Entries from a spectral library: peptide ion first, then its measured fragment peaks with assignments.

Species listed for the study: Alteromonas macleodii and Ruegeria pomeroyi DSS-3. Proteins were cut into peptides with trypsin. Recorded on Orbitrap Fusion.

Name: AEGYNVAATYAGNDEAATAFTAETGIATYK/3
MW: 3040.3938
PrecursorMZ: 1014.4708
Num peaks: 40
173.092 274 a2
175.118 146
201.087 257 b2
226.118 262
258.108 167 b3
310.176 366 y2
316.113 157 int(DEA)
335.134 175 int(GYN)
393.176 146 int(TYAG)
411.224 583 y3
482.261 659 y4
487.178 163
535.216 151 b5
589.258 189
595.344 215 y5
617.254 294 b6-NH3
634.283 493 b6
652.366 473 y6
660.297 173
688.292 199 b7-NH3
705.323 355 b7
706.315 146
712.286 145
753.412 534 y7
759.329 173 b8-NH3
776.355 400 b8
875.348 190
877.402 220 b9
882.455 593 y8
893.367 180
953.493 789 y9
1054.541 866 y10
1111.509 158 b11
1152.510 164
1183.596 165 y11-H2O
1201.607 999 y11
1272.641 417 y12
1373.686 359 y13
1418.844 249
1444.717 256
Est. probability: 0.99

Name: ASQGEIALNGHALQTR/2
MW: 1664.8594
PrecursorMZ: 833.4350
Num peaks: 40
175.119 110 y1
186.087 83 int(QG)
187.071 90 int(GE)
203.066 171
216.097 110 int(SQ)
269.124 106 b3-H2O
276.166 122 y2
315.129 153 int(QGE)
344.156 105 b4
402.234 106
404.225 197 y3
438.160 82
455.187 123 b5-H2O
456.171 77 b5-NH3
473.198 217 b5
482.222 78
516.279 79
517.309 182 y4
540.797 103 y10++
568.266 103 b6-H2O
586.282 95 b6
588.345 293 y5
597.341 93 y11++
657.320 77 b7
690.369 105 y13++
725.403 164 y6
745.888 104 y14-NH3++
782.425 440 y7
824.919 125 prec-NH3++
879.445 88 y8-NH3
889.399 85
896.467 735 y8
1009.551 627 y9
1063.570 103 y10-NH3
1080.590 999 y10
1115.495 418
1193.671 462 y11
1214.565 87
1322.719 109 y12
1379.735 303 y13
Est. probability: 0.99

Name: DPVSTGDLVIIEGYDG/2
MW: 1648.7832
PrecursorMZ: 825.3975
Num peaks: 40
169.133 261 int(PV-CO)
171.113 156
175.119 389
187.071 240 int(EG)
191.066 520 y2
193.097 611 int(GY-CO)
197.128 304 int(PV)
201.123 189
213.087 203 b2
213.160 160 int(LV)
215.139 279 int(IE-CO)
216.098 206
221.092 337 int(GY)
243.133 419 int(IE)
276.101 400
279.096 291 int(YD)
300.155 345 int(IEG)
301.188 170
304.129 160
312.155 258 b3
332.122 233 int(EGY-H2O)
336.119 304 y3-H2O
350.136 165 int(EGY)
354.130 159 y3
385.208 171 int(PVST)
435.223 227
447.150 169
465.164 184 int(EGYD)
531.290 203
540.195 166 y5
557.256 225 b6
573.290 219
670.332 157
672.273 286
769.412 157
773.416 187
785.366 716 b8
866.426 190 b9-H2O
884.434 999 b9
997.517 657 b10
Est. probability: 0.99

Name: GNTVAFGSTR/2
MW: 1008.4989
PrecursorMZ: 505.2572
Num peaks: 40
155.045 66 b2-NH3
155.118 52
158.092 58 y1-NH3
167.082 95
172.072 175 b2
173.128 113 int(TV-CO)
175.119 257 y1
183.113 52 int(TV-H2O)
185.092 71
193.097 125
201.124 65 int(TV)
209.103 69
227.115 73
238.082 55
255.109 330 b3-H2O
271.157 47
273.119 188 b3
280.166 60
309.157 73
326.181 95
329.194 158
341.109 64
354.179 68 b4-H2O
359.241 67
395.061 51
420.221 246 y4
439.145 51
443.238 95
488.283 58
497.238 94
541.310 408
559.320 55
567.288 417 y5
638.325 999 y6
653.371 207
654.393 48
737.395 255 y7
741.428 84
790.238 74
838.448 86 y8
Est. probability: 0.99